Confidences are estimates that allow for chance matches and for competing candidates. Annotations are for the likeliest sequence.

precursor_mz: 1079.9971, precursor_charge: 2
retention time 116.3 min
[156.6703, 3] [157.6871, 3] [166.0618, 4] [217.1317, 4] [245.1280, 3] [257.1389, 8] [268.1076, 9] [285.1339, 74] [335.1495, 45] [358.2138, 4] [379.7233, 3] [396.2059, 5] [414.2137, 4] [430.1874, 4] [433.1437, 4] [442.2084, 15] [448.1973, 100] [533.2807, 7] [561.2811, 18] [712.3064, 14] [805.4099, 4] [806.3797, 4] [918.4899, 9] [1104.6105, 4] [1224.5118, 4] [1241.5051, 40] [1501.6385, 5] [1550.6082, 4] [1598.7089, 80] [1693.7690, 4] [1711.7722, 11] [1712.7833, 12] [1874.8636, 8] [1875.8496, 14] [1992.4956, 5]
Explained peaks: internal-PF-CO 217.13, internal-PF 245.13, a2 257.14, b2 285.13, y2 335.15, internal-LPF 358.21, internal-HYL 414.21, b3-H2O 430.19, y3-NH3 433.14, b3 448.20, b4 561.28, y5 712.31, b6 805.41, b7 918.49, y10 1241.51, y13 1598.71, y14-H2O 1693.77, y15 1874.86
Sequences that fit:
* FHYLPFLPSTEDVYDC(cam)R [99%]
PTMs: carbamidomethylation on C16
Calculated monoisotopic mass: 2157.9830 Da
Explained intensity: 79%
Bonds covered: 7 of 16
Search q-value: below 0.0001
Protein: HLA class II histocompatibility antigen, DR alpha chain (HLA-DRA, P01903)
Species: Homo sapiens

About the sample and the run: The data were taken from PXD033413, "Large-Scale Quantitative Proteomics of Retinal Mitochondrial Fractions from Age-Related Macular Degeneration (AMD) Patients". The sample material stems from Homo sapiens. Recorded for this sample: material: retinal pigment epithelium, organelle-enriched fraction; clinical group: early AMD (Minnesota Grading System stage 2). Cleaved with trypsin. Instrument = Orbitrap Fusion Lumos.